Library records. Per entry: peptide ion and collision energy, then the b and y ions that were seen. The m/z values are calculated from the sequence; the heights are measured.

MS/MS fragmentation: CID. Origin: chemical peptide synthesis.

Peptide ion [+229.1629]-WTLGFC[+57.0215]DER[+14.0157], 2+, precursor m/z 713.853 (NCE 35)
318.177	729	y_2
416.250	100	b_1
517.297	80	b_2
593.235	10	y_4
630.381	80	b_3
687.403	70	b_4
740.303	20	y_5
797.325	100	y_6
834.471	70	b_5
910.409	50	y_7
994.502	40	b_6
1011.456	140	y_8
1109.529	999	b_7
1238.571	90	b_8

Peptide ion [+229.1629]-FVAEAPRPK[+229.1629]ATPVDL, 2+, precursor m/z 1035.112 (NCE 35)
377.239	20	b_1
476.307	30	b_2
547.344	30	b_3
676.387	80	b_4
697.422	30	y_11++
727.948	20	b_9++
747.424	50	b_5
763.466	20	b_10++
813.990	70	b_11++
846.996	10	y_14++
912.051	50	b_13++
969.564	999	b_14++
1000.578	20	b_7
1069.646	20	y_8
1322.799	50	y_10
1393.836	50	y_11
1522.879	10	y_12
1593.916	20	y_13
1626.973	10	b_11
1692.985	20	y_14

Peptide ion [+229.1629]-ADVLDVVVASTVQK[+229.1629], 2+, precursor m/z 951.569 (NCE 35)
301.207	30	b_1
376.276	110	y_1
416.234	390	b_2
504.334	170	y_2
515.303	190	b_3
603.403	100	y_3
628.387	160	b_4
704.450	120	y_4
743.414	999	b_5
743.956	260	y_12++
791.482	320	y_5
842.482	509	b_6
862.520	430	y_6
941.551	150	b_7
961.588	310	y_7
1040.619	320	b_8
1060.656	360	y_8
1111.656	220	b_9
1159.725	480	y_9
1198.688	60	b_10
1274.752	190	y_10
1387.836	140	y_11
1486.904	130	y_12
1526.863	30	b_13
1601.931	40	y_13

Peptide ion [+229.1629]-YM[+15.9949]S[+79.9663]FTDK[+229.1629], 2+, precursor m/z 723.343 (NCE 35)
376.276	999	y_1
393.234	130	b_1
491.303	140	y_2
540.269	120	b_2
592.350	180	y_3
707.267	60	b_3
739.419	519	y_4
854.336	10	b_4
906.417	70	y_5
955.383	90	b_5
1053.453	50	y_6
1070.410	400	b_6

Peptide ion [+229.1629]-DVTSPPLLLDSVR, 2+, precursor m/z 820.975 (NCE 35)
274.187	20	y_2
345.197	490	b_1
361.219	480	y_3
444.266	290	b_2
476.246	40	y_4
505.306	20	y_9++
545.313	320	b_3
589.330	70	y_5
632.345	579	b_4
702.414	60	y_6
729.398	40	b_5
912.551	160	y_8
939.535	190	b_7
1009.604	999	y_9
1052.619	170	b_8
1096.636	370	y_10
1165.703	70	b_9
1197.684	509	y_11
1280.730	410	b_10
1296.752	280	y_12
1367.762	30	b_11
1466.830	60	b_12

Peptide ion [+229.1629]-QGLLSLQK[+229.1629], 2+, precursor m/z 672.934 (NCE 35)
358.229	400	b_1
376.276	410	y_1
415.250	320	b_2
504.334	390	y_2
528.334	759	b_3
617.418	320	y_3
641.418	669	b_4
704.450	889	y_4
728.450	350	b_5
817.534	739	y_5
841.534	250	b_6
930.619	160	y_6
969.593	390	b_7
987.640	999	y_7

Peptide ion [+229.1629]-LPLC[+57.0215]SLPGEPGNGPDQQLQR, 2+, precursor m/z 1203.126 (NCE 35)
343.254	50	b_1
416.262	20	y_3
440.307	10	b_2
544.320	30	y_4
553.391	80	b_3
672.379	490	y_5
713.422	100	b_4
746.861	30	y_14++
800.454	250	b_5
803.403	10	y_15++
884.458	50	y_7
913.538	729	b_6
926.934	10	y_17++
941.480	110	y_8
1010.591	30	b_7
1032.002	130	y_19++
1055.523	50	y_9
1067.612	60	b_8
1112.544	30	y_10
1209.597	390	y_11
1338.640	20	y_12
1350.729	10	b_11
1395.661	70	y_13
1464.772	60	b_12
1492.714	999	y_14
1521.793	20	b_13
1605.798	80	y_15
1692.830	100	y_16
1733.873	270	b_15
1852.861	50	y_17
1989.990	10	b_17

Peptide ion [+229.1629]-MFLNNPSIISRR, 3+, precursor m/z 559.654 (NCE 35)
175.119	118	y_1
266.172	20	y_4++
322.714	59	y_5++
331.220	20	y_2
361.211	118	b_1
366.230	20	y_6++
414.756	294	y_7++
418.252	78	y_3
471.778	137	y_8++
508.279	431	b_2
528.799	118	y_9++
531.336	274	y_4
585.341	78	y_10++
621.363	274	b_3
644.420	157	y_5
658.875	333	y_11++
731.452	78	y_6
735.406	411	b_4
751.921	999	b_11++
828.505	98	y_7
849.449	568	b_5
1033.534	39	b_7
1146.618	39	b_8